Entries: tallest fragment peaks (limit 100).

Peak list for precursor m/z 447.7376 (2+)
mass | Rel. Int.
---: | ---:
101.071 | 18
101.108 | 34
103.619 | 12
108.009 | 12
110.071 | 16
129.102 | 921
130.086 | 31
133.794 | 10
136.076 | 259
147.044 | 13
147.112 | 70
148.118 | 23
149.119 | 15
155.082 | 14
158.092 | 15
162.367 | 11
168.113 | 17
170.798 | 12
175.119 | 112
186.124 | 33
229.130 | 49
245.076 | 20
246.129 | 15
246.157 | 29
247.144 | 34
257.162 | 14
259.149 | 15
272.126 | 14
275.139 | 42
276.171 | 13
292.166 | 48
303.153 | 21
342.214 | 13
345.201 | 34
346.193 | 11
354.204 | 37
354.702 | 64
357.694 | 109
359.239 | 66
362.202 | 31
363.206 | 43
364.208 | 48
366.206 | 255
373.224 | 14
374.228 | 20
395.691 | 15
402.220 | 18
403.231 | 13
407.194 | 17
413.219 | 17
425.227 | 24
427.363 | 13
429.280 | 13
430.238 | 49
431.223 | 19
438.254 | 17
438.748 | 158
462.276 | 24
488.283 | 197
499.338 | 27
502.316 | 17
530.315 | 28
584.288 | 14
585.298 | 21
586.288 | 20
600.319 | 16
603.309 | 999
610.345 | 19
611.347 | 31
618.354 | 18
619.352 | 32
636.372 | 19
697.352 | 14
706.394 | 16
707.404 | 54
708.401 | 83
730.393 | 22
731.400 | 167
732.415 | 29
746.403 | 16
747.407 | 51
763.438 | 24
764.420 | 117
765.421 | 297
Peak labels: 603.31 = y5; 136.08 = imm Y; 366.21 = y6^2+; 488.28 = y4; 731.40 = y6; 175.12 = y1; 357.69 = y6-NH3^2+; 359.24 = y3; 229.13 = y2-NH3; 292.17 = b2; 275.14 = b2-NH3; 101.11 = imm K; 246.16 = y2; 585.30 = y5-H2O; 586.29 = y5-NH3; 245.08 = int(DE); 407.19 = b3; 158.09 = y1-NH3; 342.21 = y3-NH3
Sequence: YKDEIAR
ID confidence: secure, 99%
PTMs: none
Molecular formula: C39H63N11O13
Calculated mass: 893.4607 Da
Precursor mass error: -0.0 ppm
Matched intensity: 45%
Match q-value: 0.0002
Order not fixed by the main ion series: none

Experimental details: This one is from Akkermansia muciniphila ATCC BAA-835. Experimental condition: strain: MucT (ATCC BAA-835); material: cells; medium: basal medium; treatment: vehicle control; time: 21 h. Cleavage enzyme: trypsin. Measured on Orbitrap Exploris 480 (HCD).